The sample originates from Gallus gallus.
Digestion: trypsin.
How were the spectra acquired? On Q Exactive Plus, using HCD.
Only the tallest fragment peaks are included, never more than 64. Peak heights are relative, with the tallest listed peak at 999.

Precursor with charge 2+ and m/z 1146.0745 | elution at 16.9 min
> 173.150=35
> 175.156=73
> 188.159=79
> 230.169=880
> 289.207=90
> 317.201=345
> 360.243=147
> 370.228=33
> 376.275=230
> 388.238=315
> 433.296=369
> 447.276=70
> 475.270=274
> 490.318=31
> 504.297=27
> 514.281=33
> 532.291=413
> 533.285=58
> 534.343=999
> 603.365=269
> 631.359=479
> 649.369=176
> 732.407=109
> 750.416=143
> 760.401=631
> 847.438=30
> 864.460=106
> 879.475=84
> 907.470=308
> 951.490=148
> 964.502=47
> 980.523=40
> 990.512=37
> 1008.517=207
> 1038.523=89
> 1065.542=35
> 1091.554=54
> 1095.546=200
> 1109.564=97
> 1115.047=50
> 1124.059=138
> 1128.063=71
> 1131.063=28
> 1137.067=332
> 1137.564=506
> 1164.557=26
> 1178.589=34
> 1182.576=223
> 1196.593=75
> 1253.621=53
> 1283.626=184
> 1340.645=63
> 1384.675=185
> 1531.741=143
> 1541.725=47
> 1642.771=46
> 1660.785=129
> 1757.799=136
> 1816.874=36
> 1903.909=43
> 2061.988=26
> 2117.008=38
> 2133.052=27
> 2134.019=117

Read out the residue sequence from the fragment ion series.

Neutral mass 2290.134 Da (precursor m/z 1146.0745, 2+).

Beginning at water plus a proton (19.018), read the y ions from the C-terminus:
y1 376.275: +357.257 = K(+229.16)
y2 433.296: +57.021 = G
y3 534.343: +101.047 = T
y4 649.369: +115.026 = D
y5 750.416: +101.047 = T
y6 864.460: +114.044 = N
y7 951.490: +87.030 = S
y8 1038.523: +87.033 = S
y9 1095.546: +57.023 = G
y10 1182.576: +87.030 = S
y11 1283.626: +101.050 = T
y12 1384.675: +101.049 = T
y13 1531.741: +147.066 = F
y14 1660.785: +129.044 = E
y ion 1816.874: +156.089 = a gap that fits R, or G + V (order open)
y ion 1903.909: +87.035 = S
Final y -> MH+: 387.23 = a gap that fits A + S, or G + T, after taking off the terminal +229.16 (order open)

b ladder (N-terminus first), start = proton (1.007):
b1 317.201: +316.194 = S with the terminal +229.16
b2 388.238: +71.037 = A
b3 475.270: +87.032 = S
b4 532.291: +57.021 = G
b5 631.359: +99.068 = V
b6 760.401: +129.042 = E
b7 907.470: +147.069 = F
b8 1008.517: +101.047 = T
b9 1109.564: +101.047 = T
b10 1196.593: +87.029 = S
b11 1253.621: +57.028 = G
b12 1340.645: +87.024 = S
b14 1541.725: +201.080 = a gap that fits N + S (order open)
b15 1642.771: +101.046 = T
b16 1757.799: +115.028 = D
MH+ less water exceeds the last b ion by 515.33, corresponding to an unresolved gap

The sequence assigned to this spectrum is (+229.16)-SASGVEFTTSGSSNTDTGK(+229.16), and its computed mass is 2290.133 Da.

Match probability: 99%
Annotation:
intact tag 230.169
a1 289.207
b1 317.201
a2 360.243
b2-H2O 370.228
y1 376.275
b2 388.238
y2 433.296
a3 447.276
b3 475.270
a4 504.297
b4-H2O 514.281
b4 532.291
y3 534.343
a5 603.365
b5 631.359
y4 649.369
y5-H2O 732.407
y5 750.416
b6 760.401
y6-NH3 847.438
y6 864.460
a7 879.475
b7 907.470
y7 951.490
a8 980.523
b8-H2O 990.512
b8 1008.517
y8 1038.523
b9-H2O 1091.554
y9 1095.546
b9 1109.564
precursor-H2O++ 1137.067
precursor-NH3++ 1137.564
y10-H2O 1164.557
b10-H2O 1178.589
y10 1182.576
b10 1196.593
b11 1253.621
y11 1283.626
b12 1340.645
y12 1384.675
y13 1531.741
b14 1541.725
b15 1642.771
y14 1660.785
b16 1757.799
y16 1816.874
y17 1903.909